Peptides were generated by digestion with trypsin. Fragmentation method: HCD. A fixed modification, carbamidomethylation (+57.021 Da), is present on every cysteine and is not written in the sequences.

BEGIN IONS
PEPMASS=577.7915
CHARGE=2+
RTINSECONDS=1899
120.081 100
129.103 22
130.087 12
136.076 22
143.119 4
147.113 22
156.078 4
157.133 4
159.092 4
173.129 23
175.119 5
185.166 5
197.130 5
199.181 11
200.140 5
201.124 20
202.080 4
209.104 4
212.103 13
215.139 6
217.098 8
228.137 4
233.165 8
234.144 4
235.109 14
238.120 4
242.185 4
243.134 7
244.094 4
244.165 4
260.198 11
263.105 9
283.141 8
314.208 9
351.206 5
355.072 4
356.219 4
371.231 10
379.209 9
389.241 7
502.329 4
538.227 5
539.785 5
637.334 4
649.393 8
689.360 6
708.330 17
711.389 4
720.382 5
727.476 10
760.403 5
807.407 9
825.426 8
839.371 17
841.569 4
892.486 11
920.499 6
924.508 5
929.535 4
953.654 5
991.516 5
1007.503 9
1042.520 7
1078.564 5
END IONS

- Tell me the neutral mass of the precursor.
  (m/z − 1.00728) × 2 = 1153.568 Da.

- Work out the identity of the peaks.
  y1 +K	147.113
y2 +L	260.198
y3 +E	389.241
y4 +I	502.329
y5 +F	649.393
y7 +NE	892.486
y8 +D	1007.503
b2 +FD	263.105
y1-H2O	129.103
y1-NH3	130.087
y2-H2O	242.185
y3-H2O	371.231
a2	235.109
int(IEL)	356.219
imm(F)	120.081

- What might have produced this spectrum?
  * FDNEFIELK - 99%

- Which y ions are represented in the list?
  y1, y2, y3, y4, y5, y7 and y8.

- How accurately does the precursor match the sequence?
  That is an error of +2.5 ppm, since the calculated m/z is 577.7900.

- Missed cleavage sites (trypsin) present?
  No.

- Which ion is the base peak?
  m/z 120.081, ion imm(F), the immonium ion of phenylalanine.